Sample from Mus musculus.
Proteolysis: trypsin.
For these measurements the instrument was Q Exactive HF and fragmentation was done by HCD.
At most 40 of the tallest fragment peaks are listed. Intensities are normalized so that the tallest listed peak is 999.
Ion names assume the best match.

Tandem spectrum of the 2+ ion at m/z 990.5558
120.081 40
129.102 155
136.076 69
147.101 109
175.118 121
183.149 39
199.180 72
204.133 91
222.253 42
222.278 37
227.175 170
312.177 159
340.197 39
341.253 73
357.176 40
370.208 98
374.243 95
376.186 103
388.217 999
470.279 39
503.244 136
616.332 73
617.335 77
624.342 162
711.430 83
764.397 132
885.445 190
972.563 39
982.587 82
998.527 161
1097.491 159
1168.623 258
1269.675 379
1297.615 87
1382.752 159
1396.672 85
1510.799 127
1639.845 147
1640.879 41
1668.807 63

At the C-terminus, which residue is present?
R (arginine).

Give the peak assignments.
175.118 y(1)
624.342 y(6)
885.445 y(9)
998.527 y(10)
1168.623 y(12)
1269.675 y(13)
1382.752 y(14)
1510.799 y(15)
1639.845 y(16)
341.253 b(3)
711.430 b(6)
982.587 b(9)
357.176 VEQ internal

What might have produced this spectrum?
KLVEQLTGLISSSPGPPTR
Confidence: firm, 99%

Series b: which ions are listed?
b3, b6 and b9.

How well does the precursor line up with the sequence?
theoretical_mz=990.5598; error=-4.1 ppm.

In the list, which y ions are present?
y1, y6, y9, y10, y12, y13, y14, y15 and y16.